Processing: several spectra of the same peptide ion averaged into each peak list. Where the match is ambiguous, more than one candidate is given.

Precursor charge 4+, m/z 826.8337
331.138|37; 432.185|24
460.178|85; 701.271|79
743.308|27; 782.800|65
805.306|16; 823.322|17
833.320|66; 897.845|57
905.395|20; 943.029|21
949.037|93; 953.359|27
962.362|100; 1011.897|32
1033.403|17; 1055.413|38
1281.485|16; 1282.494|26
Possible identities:
- GC(+57.02)LEPWSN(+0.98)SYSVEETYGEDDHADDDREK	90%
Mods: carbamidomethylation on C2 and deamidation on N8
Matched intensity: 89%
Backbone bonds with an ion: 10 of 27
Assignments: 962.362 y16++, 949.037 y24+++, 460.178 b4, 701.271 y12++, 833.320 y14++, 782.800 y13++, 897.845 y15++, 1055.413 y18++, 331.138 b3, 1011.897 y17++, 743.308 b6, 953.359 y16-H2O++, 1282.494 b11, 432.185 a4, 1281.485 y22++

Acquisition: The sample originates from Zea mays. Fragmentation | CID.